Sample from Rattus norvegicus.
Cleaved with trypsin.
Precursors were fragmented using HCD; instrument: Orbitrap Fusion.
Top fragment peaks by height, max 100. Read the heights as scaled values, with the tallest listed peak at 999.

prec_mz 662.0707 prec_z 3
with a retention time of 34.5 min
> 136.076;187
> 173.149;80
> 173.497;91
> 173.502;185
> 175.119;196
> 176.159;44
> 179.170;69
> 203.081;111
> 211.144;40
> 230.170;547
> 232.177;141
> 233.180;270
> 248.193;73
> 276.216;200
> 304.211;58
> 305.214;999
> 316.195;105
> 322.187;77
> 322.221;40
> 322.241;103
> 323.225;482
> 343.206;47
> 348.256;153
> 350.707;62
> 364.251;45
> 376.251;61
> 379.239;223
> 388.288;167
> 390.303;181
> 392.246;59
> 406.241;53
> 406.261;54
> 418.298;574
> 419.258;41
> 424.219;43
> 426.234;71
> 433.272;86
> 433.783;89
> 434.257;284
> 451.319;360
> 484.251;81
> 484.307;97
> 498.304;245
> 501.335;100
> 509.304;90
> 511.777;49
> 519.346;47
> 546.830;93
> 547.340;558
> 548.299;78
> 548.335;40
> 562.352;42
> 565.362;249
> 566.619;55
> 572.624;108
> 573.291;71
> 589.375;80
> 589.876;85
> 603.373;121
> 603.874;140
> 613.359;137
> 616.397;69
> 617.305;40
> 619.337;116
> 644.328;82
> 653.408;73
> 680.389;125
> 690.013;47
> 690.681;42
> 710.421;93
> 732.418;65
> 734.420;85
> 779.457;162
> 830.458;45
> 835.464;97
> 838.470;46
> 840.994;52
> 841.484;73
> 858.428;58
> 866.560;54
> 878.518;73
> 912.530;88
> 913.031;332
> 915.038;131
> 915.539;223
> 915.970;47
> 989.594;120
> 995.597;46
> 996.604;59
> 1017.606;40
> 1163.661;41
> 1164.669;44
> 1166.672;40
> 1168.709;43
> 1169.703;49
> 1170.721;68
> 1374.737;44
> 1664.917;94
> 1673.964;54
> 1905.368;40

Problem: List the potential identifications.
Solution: [+304.2071]-EK[+304.2071]EPIVDNK[+304.2071]
Chance of being right: 99%

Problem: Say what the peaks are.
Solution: 305.214 -> cleaved tag; 406.261 -> a1; 433.783 -> b2++; 434.257 -> b1; 451.319 -> y1; 498.304 -> b3++; 546.830 -> b4++; 548.335 -> y2-NH3; 565.362 -> y2; 603.373 -> b5++; 603.874 -> b5++ M+1; 680.389 -> y3; 710.421 -> b7++; 779.457 -> y4; 866.560 -> b2; 989.594 -> y6; 995.597 -> b3

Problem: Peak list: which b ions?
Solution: b1, b2, b3, b4, b5 and b7.

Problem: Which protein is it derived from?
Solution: Spectrin alpha chain, erythrocytic 1 (Spta1, D4A678), residues 915 to 923.

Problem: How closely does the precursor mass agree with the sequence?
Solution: The theoretical value, m/z 662.0680, yields a relative error of +4.0 ppm.